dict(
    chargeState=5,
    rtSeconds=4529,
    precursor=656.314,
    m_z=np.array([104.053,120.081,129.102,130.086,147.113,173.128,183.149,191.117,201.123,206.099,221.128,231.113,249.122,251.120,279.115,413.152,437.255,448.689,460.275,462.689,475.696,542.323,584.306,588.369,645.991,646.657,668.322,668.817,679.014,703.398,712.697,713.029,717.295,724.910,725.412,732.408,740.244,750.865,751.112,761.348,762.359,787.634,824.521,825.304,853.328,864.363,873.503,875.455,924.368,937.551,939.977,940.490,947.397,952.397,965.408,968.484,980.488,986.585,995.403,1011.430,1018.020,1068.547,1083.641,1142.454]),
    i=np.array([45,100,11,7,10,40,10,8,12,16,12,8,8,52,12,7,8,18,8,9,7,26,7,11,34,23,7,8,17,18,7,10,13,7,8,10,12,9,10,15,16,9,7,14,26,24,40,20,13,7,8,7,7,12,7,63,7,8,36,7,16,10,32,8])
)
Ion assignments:
147.113 y1
460.275 y4
588.369 y5
703.398 y6
873.503 y8
437.255 y8(2+)
986.585 y9
1083.641 y10
542.323 y10(2+)
724.910 y13(2+)
875.455 y16(2+)
939.977 y17(2+)
968.484 y18(2+)
645.991 y18(3+)
1018.020 y19(2+)
679.014 y19(3+)
1068.547 y20(2+)
712.697 y20(3+)
279.115 b2
825.304 b6
413.152 b6(2+)
924.368 b7
462.689 b7(2+)
995.403 b8
129.102 y1-H2O
130.086 y1-NH3
251.120 a2
173.128 int TV-CO
201.123 int TV
221.128 int FT-CO
231.113 int FT-H2O
249.122 int FT
104.053 immonium M
120.081 immonium F
713.029 y20(3+) M+1
725.412 y13(2+) M+1
Rank 1: MFDC[Carbamidomethyl]RDVAFTVGEGEDHDIPIGIDKALEK
Est. probability: 0.99
Modifications: carbamidomethylation on C4
Formula: C142H221N37O48S2
Share of listed intensity explained: 70%
Protein: Peptidyl-prolyl cis-trans isomerase FKBP5 (FKBP5, Q13451)
Protein's organism: Homo sapiens
Neutral mass: 3276.534 Da
Stretches of unproven order: M1-F2, D3-D6, G14-D16, H17-I19, G22-I23, A26-E28

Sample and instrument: The sample was taken from Homo sapiens. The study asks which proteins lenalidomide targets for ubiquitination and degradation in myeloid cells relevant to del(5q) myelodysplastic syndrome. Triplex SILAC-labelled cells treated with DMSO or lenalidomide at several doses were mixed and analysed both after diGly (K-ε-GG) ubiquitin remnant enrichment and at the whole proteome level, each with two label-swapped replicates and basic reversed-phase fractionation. Experimental condition: extract: whole proteome; method: triplex SILAC (light/medium/heavy), basic reversed-phase fractionation, Q Exactive; silac mix: light lenalidomide 1 uM, medium lenalidomide 10 uM, heavy DMSO; fraction: 06. The protein sample was treated with trypsin for digestion. The fragmentation method was HCD.